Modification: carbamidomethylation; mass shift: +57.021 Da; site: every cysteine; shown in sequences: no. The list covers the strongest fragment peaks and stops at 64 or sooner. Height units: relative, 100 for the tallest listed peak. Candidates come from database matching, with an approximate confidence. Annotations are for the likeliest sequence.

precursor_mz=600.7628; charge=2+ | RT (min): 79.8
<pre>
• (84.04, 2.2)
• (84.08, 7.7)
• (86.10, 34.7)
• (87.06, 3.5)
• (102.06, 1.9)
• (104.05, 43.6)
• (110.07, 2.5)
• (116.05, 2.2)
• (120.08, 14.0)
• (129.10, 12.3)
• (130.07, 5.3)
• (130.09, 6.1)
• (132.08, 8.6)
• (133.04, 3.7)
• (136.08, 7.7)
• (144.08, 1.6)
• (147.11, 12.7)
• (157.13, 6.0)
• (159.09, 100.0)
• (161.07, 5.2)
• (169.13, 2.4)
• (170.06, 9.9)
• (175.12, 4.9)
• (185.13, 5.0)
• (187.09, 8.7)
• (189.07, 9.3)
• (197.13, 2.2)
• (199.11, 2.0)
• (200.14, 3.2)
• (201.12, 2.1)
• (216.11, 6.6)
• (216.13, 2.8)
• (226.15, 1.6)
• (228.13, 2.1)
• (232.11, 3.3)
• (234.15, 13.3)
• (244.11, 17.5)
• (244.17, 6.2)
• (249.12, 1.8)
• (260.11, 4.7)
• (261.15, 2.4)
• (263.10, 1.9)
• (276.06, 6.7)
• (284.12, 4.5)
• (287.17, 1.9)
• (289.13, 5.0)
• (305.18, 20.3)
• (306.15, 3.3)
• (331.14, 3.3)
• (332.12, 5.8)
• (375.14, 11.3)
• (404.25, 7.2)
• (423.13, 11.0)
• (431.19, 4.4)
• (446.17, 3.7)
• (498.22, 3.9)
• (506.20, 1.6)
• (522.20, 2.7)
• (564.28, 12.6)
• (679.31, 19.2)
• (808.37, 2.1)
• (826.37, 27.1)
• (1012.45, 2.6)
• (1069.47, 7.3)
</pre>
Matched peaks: 147.11 -> y1, 234.15 -> y2, 305.18 -> y3, 404.25 -> y4, 564.28 -> y5, 679.31 -> y6, 826.37 -> y7, 1012.45 -> y8, 1069.47 -> y9, 189.07 -> b2, 129.10 -> y1-H2O, 130.09 -> y1-NH3, 216.13 -> y2-H2O, 287.17 -> y3-H2O, 808.37 -> y7-H2O, 498.22 -> y8-NH3++, 161.07 -> a2, 216.11 -> internal GW-CO, 232.11 -> internal CV-CO, 244.11 -> internal GW, 260.11 -> internal CV, 263.10 -> internal FD, 276.06 -> internal DC, 331.14 -> internal CVA, 423.13 -> internal FDC, 446.17 -> internal DCVA, 506.20 -> internal GWFD, 522.20 -> internal FDCV, 84.08 -> K-NH3 immonium, 104.05 -> M immonium, 120.08 -> F immonium, 133.04 -> C(cam) immonium, 159.09 -> W immonium
Likeliest peptide: MGWFDCVASK (secure)
Mods: only the fixed ones
Elemental formula: C53H77N13O15S2
Calculated monoisotopic mass: 1199.5104 Da
Neutral mass: 1199.511 Da
Order taken from the database: none

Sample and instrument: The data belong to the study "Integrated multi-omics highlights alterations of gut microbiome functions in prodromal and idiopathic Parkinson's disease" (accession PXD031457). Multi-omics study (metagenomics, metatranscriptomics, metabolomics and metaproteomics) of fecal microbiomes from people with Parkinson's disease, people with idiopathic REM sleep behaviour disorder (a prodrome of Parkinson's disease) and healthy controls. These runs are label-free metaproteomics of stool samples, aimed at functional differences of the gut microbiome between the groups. Recorded for this sample: organism: human gut metagenome; material: feces. For digestion, trypsin was used. Spectra were acquired on Q Exactive HF.